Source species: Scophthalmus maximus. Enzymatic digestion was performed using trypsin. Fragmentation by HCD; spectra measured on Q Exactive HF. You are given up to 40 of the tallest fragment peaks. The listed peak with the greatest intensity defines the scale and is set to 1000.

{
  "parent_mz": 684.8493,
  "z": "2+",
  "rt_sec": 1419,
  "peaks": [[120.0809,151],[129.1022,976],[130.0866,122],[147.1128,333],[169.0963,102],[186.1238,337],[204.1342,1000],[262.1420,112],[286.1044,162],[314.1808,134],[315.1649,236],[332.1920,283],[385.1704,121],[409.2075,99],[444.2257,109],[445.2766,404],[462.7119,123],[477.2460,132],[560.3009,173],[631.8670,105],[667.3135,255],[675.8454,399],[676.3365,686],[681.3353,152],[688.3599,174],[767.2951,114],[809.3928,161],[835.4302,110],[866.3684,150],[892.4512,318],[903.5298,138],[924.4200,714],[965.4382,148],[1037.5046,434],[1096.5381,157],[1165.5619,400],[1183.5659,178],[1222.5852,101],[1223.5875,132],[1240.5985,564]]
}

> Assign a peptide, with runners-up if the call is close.
KGSGFGFQDLQGK
Conf.: 99%

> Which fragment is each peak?
147.1128 (y1); 204.1342 (y2); 332.1920 (y3); 445.2766 (y4); 560.3009 (y5); 688.3599 (y6); 835.4302 (y7); 892.4512 (y8); 1096.5381 (y10); 1183.5659 (y11); 1240.5985 (y12); 186.1238 (b2); 477.2460 (b5); 681.3353 (b7); 809.3928 (b8); 924.4200 (b9); 462.7119 (b9²⁺); 1037.5046 (b10); 1165.5619 (b11); 1222.5852 (b12); 129.1022 (y1-H2O); 130.0866 (y1-NH3); 314.1808 (y3-H2O); 315.1649 (y3-NH3); 169.0963 (b2-NH3); 675.8454 (precursor-H2O²⁺); 676.3365 (precursor-NH3²⁺); 120.0809 (F immonium); 1223.5875 (b12 M+1)

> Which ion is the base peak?
m/z 204.1342 is identified as y2, representing the last 2 residues (GK), charge 1+.

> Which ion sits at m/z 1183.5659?
m/z 1183.5659 is due to y11, that is, the last 11 residues (SGFGFQDLQGK), charge 1+.

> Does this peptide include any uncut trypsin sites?
1 found, after K1.

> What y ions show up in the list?
y1, y2, y3, y4, y5, y6, y7, y8, y10, y11 and y12.